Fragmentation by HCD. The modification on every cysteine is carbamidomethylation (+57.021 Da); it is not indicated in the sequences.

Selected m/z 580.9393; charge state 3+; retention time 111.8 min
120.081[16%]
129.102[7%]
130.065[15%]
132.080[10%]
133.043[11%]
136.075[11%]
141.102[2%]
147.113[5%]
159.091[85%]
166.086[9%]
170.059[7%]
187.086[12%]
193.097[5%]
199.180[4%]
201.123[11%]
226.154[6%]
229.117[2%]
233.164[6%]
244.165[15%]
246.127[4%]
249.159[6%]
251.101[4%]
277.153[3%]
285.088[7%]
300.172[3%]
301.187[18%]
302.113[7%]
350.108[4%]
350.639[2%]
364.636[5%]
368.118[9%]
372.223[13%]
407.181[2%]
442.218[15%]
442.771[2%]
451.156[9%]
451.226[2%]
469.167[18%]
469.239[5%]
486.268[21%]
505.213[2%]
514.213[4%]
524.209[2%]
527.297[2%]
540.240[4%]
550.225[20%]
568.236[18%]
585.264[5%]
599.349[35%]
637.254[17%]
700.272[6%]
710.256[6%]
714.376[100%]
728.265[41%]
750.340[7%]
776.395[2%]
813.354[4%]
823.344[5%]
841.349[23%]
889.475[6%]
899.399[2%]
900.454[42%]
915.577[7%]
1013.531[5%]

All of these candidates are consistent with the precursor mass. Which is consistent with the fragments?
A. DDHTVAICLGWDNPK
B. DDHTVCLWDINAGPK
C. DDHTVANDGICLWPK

(B)
The number of matched b and y ions is 5 for A, 16 for B and 5 for C.

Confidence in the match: very high
Interpreted peaks:
* 129.10 = y(1)-H2O
* 133.04 = imm(C(cam))
* 147.11 = y(1)
* 159.09 = imm(W)
* 201.12 = int(TV)
* 226.15 = y(2)-H2O
* 229.12 = int(DI)
* 244.17 = y(2)
* 300.17 = int(LW)
* 301.19 = y(3)
* 302.11 = int(WD)
* 350.11 = b(3)-H2O
* 364.64 = b(6)^2
* 368.12 = b(3)
* 372.22 = y(4)
* 442.22 = y(8)-NH3^2
* 451.16 = b(4)-H2O
* 469.17 = b(4)
* 469.24 = y(5)-NH3
* 486.27 = y(5)
* 505.21 = b(8)-H2O^2
* 514.21 = b(8)^2
* 540.24 = a(5)
* 550.23 = b(5)-H2O
* 568.24 = b(5)
* 599.35 = y(6)
* 700.27 = a(6)
* 710.26 = b(6)-H2O
* 714.38 = y(7)
* 728.27 = b(6)
* 813.35 = a(7)
* 823.34 = b(7)-H2O
* 841.35 = b(7)
* 900.45 = y(8)
* 1013.53 = y(9)